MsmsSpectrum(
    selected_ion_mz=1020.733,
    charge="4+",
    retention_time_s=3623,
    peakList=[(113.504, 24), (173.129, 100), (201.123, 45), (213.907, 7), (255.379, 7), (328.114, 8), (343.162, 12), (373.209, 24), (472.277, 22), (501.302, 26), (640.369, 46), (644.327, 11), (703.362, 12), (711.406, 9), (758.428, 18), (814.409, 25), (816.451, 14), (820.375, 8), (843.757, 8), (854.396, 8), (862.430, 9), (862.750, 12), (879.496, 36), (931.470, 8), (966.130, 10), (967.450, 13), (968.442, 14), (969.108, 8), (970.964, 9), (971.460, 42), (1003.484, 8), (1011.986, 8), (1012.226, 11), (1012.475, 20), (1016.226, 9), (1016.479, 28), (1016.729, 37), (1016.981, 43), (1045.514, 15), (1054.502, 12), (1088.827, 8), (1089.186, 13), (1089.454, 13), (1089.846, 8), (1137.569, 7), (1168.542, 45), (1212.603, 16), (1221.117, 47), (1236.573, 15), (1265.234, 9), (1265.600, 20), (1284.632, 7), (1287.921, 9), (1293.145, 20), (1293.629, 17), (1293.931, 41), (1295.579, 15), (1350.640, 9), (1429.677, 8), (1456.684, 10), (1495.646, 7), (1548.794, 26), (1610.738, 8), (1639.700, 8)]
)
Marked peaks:
373.209 → y3
501.302 → y4
703.362 → y6
816.451 → y7
931.470 → y8
1045.514 → y9
1221.117 → y22²⁺
814.409 → y22³⁺
1293.145 → y24²⁺
862.430 → y24³⁺
1350.640 → y25²⁺
1456.684 → y27²⁺
971.460 → y27³⁺
1293.931 → y36³⁺
201.123 → b2
1054.502 → b10
1168.542 → b11
1265.600 → b12
1495.646 → b14
1639.700 → b16
1012.475 → b29³⁺
1088.827 → b31³⁺
1236.573 → b35³⁺
1212.603 → y22-NH3²⁺
1284.632 → y24-NH3²⁺
173.129 → a2
1016.226 → precursor-H2O⁴⁺
1016.479 → precursor-NH3⁴⁺
328.114 → PDN[Deamidated] internal
343.162 → LND internal
1016.729 → precursor-NH3⁴⁺ isotope
1016.981 → precursor-NH3⁴⁺ 2nd isotope
Call: TVSSASRMFSNPDN[Deamidated]GSPAMTHRNLTSSSLNDISDKPEK - 85%
Modified residues: deamidation on N14
Formula: C167H271N51O64S2
Monoisotopic mass: 4078.8960 Da
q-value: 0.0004
Protein match: Electrogenic sodium bicarbonate cotransporter 1 (Slc4a4, O88343)

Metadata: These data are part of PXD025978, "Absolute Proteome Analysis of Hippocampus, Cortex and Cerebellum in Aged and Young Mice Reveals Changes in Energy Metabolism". Species of origin: Mus musculus. Sample details: strain: C57BL/10J; extract: SDS lysate, MED FASP LysC and trypsin digest. The proteins were cleaved with trypsin. How were the spectra acquired? On Q Exactive HF, using HCD.